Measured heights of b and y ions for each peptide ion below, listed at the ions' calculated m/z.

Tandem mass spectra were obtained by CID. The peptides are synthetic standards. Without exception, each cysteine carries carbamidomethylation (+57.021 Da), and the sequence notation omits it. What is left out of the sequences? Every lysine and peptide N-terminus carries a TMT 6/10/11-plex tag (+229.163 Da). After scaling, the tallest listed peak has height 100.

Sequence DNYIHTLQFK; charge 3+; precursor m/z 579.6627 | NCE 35
326.205 2 = y3 2+, 345.197 10 = b1, 376.276 34 = y1, 433.271 2 = y5 2+, 436.727 41 = b5 2+, 459.240 4 = b2, 487.251 66 = b6 2+, 501.800 15 = y6 2+,
523.344 81 = y2, 543.793 21 = b7 2+, 558.342 2 = y7 2+, 607.822 40 = b8 2+, 622.303 22 = b3, 651.403 100 = y3, 681.356 25 = b9 2+, 696.896 8 = y9 2+,
735.387 82 = b4, 764.487 48 = y4, 865.534 30 = y5, 872.446 15 = b5, 973.494 1 = b6, 1002.593 3 = y6

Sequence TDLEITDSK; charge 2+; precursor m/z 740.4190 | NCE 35
331.218 5 = b1, 376.276 26 = y1, 446.245 32 = b2, 463.308 100 = y2, 559.329 8 = b3, 578.335 8 = y3, 679.382 16 = y4, 688.371 24 = b4,
792.466 13 = y5, 801.456 11 = b5, 902.503 3 = b6, 921.509 11 = y6, 1017.530 61 = b7, 1034.593 29 = y7, 1104.562 3 = b8, 1149.620 8 = y8

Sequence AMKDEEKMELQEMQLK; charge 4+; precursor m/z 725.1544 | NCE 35
301.207 5 = b1, 376.276 53 = y1, 395.257 2 = b3 2+, 432.248 5 = b2, 452.770 58 = b4 2+, 489.360 56 = y2, 503.284 5 = y6 2+, 507.297 5 = b7 3+,
517.291 14 = b5 2+, 550.977 12 = b8 3+, 559.826 2 = y7 2+, 581.813 14 = b6 2+, 617.418 44 = y3, 622.347 7 = y11 3+, 624.347 5 = y8 2+, 631.686 35 = b10 3+,
665.362 21 = y12 3+, 674.372 67 = b11 3+, 689.867 7 = y9 2+, 703.704 74 = y13 3+, 717.386 16 = b12 3+, 748.459 35 = y4, 761.066 100 = b13 3+, 789.506 5 = b3,
825.962 5 = b8 2+, 841.447 19 = b15 3+, 868.496 14 = y10 2+, 877.501 26 = y5, 890.483 51 = b9 2+, 904.533 5 = b4, 933.017 16 = y11 2+, 947.025 16 = b10 2+,
997.539 26 = y12 2+, 1005.560 9 = y6, 1011.054 16 = b11 2+, 1055.052 2 = y13 2+, 1075.576 26 = b12 2+, 1118.644 12 = y7, 1141.096 14 = b13 2+, 1205.125 5 = b14 2+,
1247.687 5 = y8

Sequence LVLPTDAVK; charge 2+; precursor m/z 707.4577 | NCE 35
343.254 27 = b1, 376.276 18 = y1, 442.323 54 = b2, 475.344 6 = y2, 486.800 1 = y7 2+, 546.381 61 = y3, 555.407 70 = b3, 661.408 4 = y4,
753.507 2 = b5, 762.456 4 = y5, 859.509 100 = y6, 868.534 46 = b6, 939.571 6 = b7, 972.593 34 = y7, 1038.640 9 = b8, 1071.661 22 = y8

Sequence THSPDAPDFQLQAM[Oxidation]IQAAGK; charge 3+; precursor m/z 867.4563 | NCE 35
331.218 1 = b1, 376.276 10 = y1, 408.761 1 = y6 2+, 419.716 2 = b6 2+, 433.297 46 = y2, 468.277 5 = b2, 482.278 1 = y7 2+, 504.334 49 = y3,
517.797 2 = y8 2+, 525.756 9 = b8 2+, 555.309 8 = b3, 575.371 57 = y4, 581.826 2 = y9 2+, 599.291 6 = b9 2+, 638.368 5 = y10 2+, 663.320 32 = b10 2+,
702.398 6 = y11 2+, 703.430 61 = y5, 719.862 35 = b11 2+, 767.389 30 = b5, 775.932 7 = y12 2+, 783.891 69 = b12 2+, 816.514 33 = y6, 819.410 72 = b13 2+,
833.445 5 = y13 2+, 838.426 27 = b6, 881.972 2 = y14 2+, 892.927 87 = b14 2+, 917.490 20 = y15 2+, 935.478 13 = b7, 949.469 96 = b15 2+, 963.549 24 = y7,
1013.499 90 = b16 2+, 1023.530 6 = y17 2+, 1034.587 32 = y8, 1049.017 100 = b17 2+, 1050.505 37 = b8, 1067.046 2 = y18 2+, 1084.536 95 = b18 2+, 1113.047 21 = b19 2+,
1135.575 1 = y19 2+, 1162.645 16 = y9, 1197.574 7 = b9, 1275.729 6 = y10, 1325.632 10 = b10, 1438.716 9 = b11, 1550.856 2 = y12, 1566.775 5 = b12,
1637.812 3 = b13

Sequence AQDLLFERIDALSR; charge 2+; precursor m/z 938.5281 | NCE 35
301.207 4 = b1, 375.235 2 = y3, 415.746 3 = y7 2+, 429.266 10 = b2, 446.272 72 = y4, 544.293 72 = b3, 561.299 5 = y5, 601.840 4 = b8 2+,
657.377 17 = b4, 658.382 7 = b9 2+, 666.885 49 = y11 2+, 674.383 11 = y6, 715.896 28 = b10 2+, 724.399 5 = y12 2+, 751.414 4 = b11 2+, 770.461 18 = b5,
788.428 7 = y13 2+, 807.956 9 = b12 2+, 830.484 26 = y7, 851.472 31 = b13 2+, 917.529 27 = b6, 959.527 2 = y8, 1046.572 26 = b7, 1106.595 3 = y9,
1202.673 9 = b8, 1219.679 3 = y10, 1315.757 16 = b9, 1332.763 39 = y11, 1430.784 100 = b10, 1447.790 2 = y12, 1501.821 2 = b11, 1614.905 2 = b12,
1701.937 6 = b13

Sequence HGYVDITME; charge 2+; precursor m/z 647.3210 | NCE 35
279.101 21 = y2, 343.695 1 = b4 2+, 367.229 4 = b1, 380.149 20 = y3, 424.251 1 = b2, 493.233 7 = y4, 508.274 100 = b7 2+, 573.794 35 = b8 2+,
587.314 54 = b3, 608.260 6 = y5, 686.382 19 = b4, 707.328 3 = y6, 801.409 18 = b5, 914.493 67 = b6, 927.413 3 = y8, 1015.541 47 = b7,
1146.582 2 = b8

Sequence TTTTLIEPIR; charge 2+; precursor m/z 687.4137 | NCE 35
288.203 3 = y2, 331.218 9 = b1, 385.256 58 = y3, 432.266 6 = b2, 514.298 7 = y4, 533.313 6 = b3, 627.382 8 = y5, 634.361 14 = b4,
740.466 7 = y6, 747.445 31 = b5, 841.514 11 = y7, 860.529 36 = b6, 942.562 13 = y8, 989.572 100 = b7, 1043.609 27 = y9, 1086.624 7 = b8,
1199.708 14 = b9

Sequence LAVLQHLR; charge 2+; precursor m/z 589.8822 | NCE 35
175.119 11 = y1, 288.203 7 = y2, 343.254 42 = b1, 414.291 37 = b2, 418.759 1 = y7 2+, 425.262 12 = y3, 446.284 54 = b6 2+, 502.826 22 = b7 2+,
513.360 44 = b3, 553.320 18 = y4, 626.444 26 = b4, 666.405 38 = y5, 754.502 89 = b5, 765.473 37 = y6, 836.510 100 = y7, 891.561 35 = b6,
1004.645 31 = b7

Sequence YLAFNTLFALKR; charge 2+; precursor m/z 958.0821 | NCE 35
393.234 91 = b1, 488.829 8 = y6 2+, 506.318 100 = b2, 532.377 17 = y2, 539.353 2 = y7 2+, 577.355 97 = b3, 596.374 3 = y8 2+, 645.461 24 = y3,
669.908 11 = y9 2+, 705.427 9 = y10 2+, 716.498 44 = y4, 724.423 53 = b4, 761.969 33 = y11 2+, 838.466 59 = b5, 863.566 67 = y5, 871.026 53 = b11 2+,
939.514 35 = b6, 976.651 35 = y6, 1052.598 33 = b7, 1077.698 44 = y7, 1191.741 71 = y8, 1199.666 30 = b8, 1270.703 24 = b9, 1338.810 80 = y9,
1383.787 11 = b10, 1409.847 86 = y10, 1522.931 62 = y11, 1741.045 33 = b11

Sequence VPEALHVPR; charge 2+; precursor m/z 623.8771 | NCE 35
254.653 3 = y4 2+, 272.172 4 = y2, 329.239 33 = b1, 371.240 1 = y3, 438.761 10 = b6 2+, 459.761 4 = y8 2+, 488.295 6 = b7 2+, 508.299 1 = y4,
536.821 3 = b8 2+, 555.334 9 = b3, 692.420 15 = y6, 739.455 8 = b5, 821.463 2 = y7, 876.514 4 = b6, 918.516 100 = y8, 975.582 9 = b7,
1072.635 4 = b8

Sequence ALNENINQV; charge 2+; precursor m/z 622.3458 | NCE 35
246.145 6 = y2, 360.188 24 = y3, 414.291 3 = b2, 473.272 3 = y4, 528.334 6 = b3, 587.315 6 = y5, 657.377 9 = b4, 771.420 21 = b5,
884.504 100 = b6, 998.547 24 = b7